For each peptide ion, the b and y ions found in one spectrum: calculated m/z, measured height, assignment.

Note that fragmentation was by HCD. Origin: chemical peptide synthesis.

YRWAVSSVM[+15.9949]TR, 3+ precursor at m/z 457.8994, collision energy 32
> m/z 577.288 (100) <b4>
> m/z 696.334 (53) <y6>
> m/z 423.202 (42) <y3>
> m/z 609.302 (31) <y5>
> m/z 676.357 (31) <b5>
> m/z 522.270 (26) <y4>
> m/z 506.251 (15) <b3>
> m/z 320.172 (13) <b2>
> m/z 276.167 (11) <y2>
> m/z 175.119 (10) <y1>
> m/z 850.421 (7) <b7>
> m/z 763.389 (6) <b6>
> m/z 261.639 (5) <y4 2+>
> m/z 289.148 (4) <b4 2+>
> m/z 382.198 (3) <b6 2+>
> m/z 253.629 (2) <b3 2+>
> m/z 305.155 (2) <y5 2+>
> m/z 795.403 (2) <y7>
> m/z 348.671 (1) <y6 2+>
> m/z 425.714 (1) <b7 2+>

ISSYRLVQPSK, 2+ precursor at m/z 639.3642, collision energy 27
> m/z 947.531 (100) <b8>
> m/z 331.198 (85) <y3>
> m/z 819.472 (26) <b7>
> m/z 582.822 (22) <y10 2+>
> m/z 147.113 (16) <y1>
> m/z 1131.616 (13) <b10>
> m/z 607.320 (9) <b5>
> m/z 234.145 (8) <y2>
> m/z 1077.605 (8) <y9>
> m/z 201.123 (6) <b2>
> m/z 459.256 (6) <y4>
> m/z 474.269 (6) <b8 2+>
> m/z 539.306 (6) <y9 2+>
> m/z 1164.637 (6) <y10>
> m/z 566.311 (5) <b10 2+>
> m/z 720.404 (3) <b6>
> m/z 495.790 (2) <y8 2+>
> m/z 522.795 (2) <b9 2+>

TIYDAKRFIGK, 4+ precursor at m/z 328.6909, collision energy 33
> m/z 204.134 (100) <y2>
> m/z 410.264 (92) <y7 2+>
> m/z 467.777 (84) <y8 2+>
> m/z 620.388 (54) <y5>
> m/z 147.113 (53) <y1>
> m/z 374.745 (43) <y6 2+>
> m/z 549.309 (32) <y9 2+>
> m/z 819.520 (27) <y7>
> m/z 748.483 (26) <y6>
> m/z 934.547 (22) <y8>
> m/z 273.845 (21) <y7 3+>
> m/z 317.218 (16) <y3>
> m/z 310.698 (15) <y5 2+>
> m/z 215.139 (14) <b2>
> m/z 464.287 (12) <y4>
> m/z 250.166 (8) <y6 3+>
> m/z 366.542 (5) <y9 3+>
> m/z 312.187 (3) <y8 3+>

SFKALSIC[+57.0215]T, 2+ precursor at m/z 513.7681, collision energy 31
> m/z 280.096 (100) <y2>
> m/z 634.356 (54) <b6>
> m/z 120.066 (40) <y1>
> m/z 747.440 (38) <b7>
> m/z 547.324 (33) <b5>
> m/z 434.240 (26) <b4>
> m/z 792.428 (16) <y7>
> m/z 235.108 (7) <b2>
> m/z 363.203 (7) <b3>
> m/z 393.180 (3) <y3>
> m/z 907.471 (3) <b8>
> m/z 480.212 (1) <y4>

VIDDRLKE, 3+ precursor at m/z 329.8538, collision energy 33
> m/z 775.394 (100) <y6>
> m/z 660.367 (42) <y5>
> m/z 148.060 (34) <y1>
> m/z 545.341 (16) <y4>
> m/z 276.155 (11) <y2>
> m/z 330.687 (11) <y5 2+>
> m/z 273.174 (4) <y4 2+>
> m/z 213.160 (3) <b2>
> m/z 389.239 (3) <y3>
> m/z 444.743 (2) <y7 2+>

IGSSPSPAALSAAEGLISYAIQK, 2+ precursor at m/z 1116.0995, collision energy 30
> m/z 1350.726 (100) <y13>
> m/z 709.388 (92) <y6>
> m/z 992.578 (58) <y9>
> m/z 459.293 (56) <y4>
> m/z 944.015 (50) <y19 2+>
> m/z 1192.657 (48) <y11>
> m/z 1463.810 (48) <y14>
> m/z 822.472 (45) <y7>
> m/z 275.171 (42) <y2>
> m/z 258.145 (41) <b3>
> m/z 529.262 (39) <b6>
> m/z 1263.694 (38) <y12>
> m/z 388.255 (37) <y3>
> m/z 851.972 (36) <y17 2+>
> m/z 881.473 (34) <b10>
> m/z 1121.620 (34) <y10>
> m/z 768.389 (33) <b9>
> m/z 1702.937 (31) <y17>
> m/z 1534.848 (30) <y15>
> m/z 622.356 (29) <y5>
> m/z 697.352 (16) <b8>
> m/z 345.177 (15) <b4>
> m/z 987.531 (15) <y20 2+>
> m/z 171.113 (14) <b2>
> m/z 1296.643 (13) <b15>
> m/z 147.113 (12) <y1>
> m/z 1409.727 (12) <b16>
> m/z 895.488 (11) <y18 2+>
> m/z 1605.885 (11) <y16>
> m/z 442.230 (9) <b5>
> m/z 968.505 (8) <b11>
> m/z 1239.622 (8) <b14>
> m/z 1039.542 (7) <b12>
> m/z 1110.579 (6) <b13>
> m/z 1789.969 (4) <y18>
> m/z 626.314 (3) <b7>
> m/z 1059.557 (3) <y22 2+>
> m/z 1887.022 (3) <y19>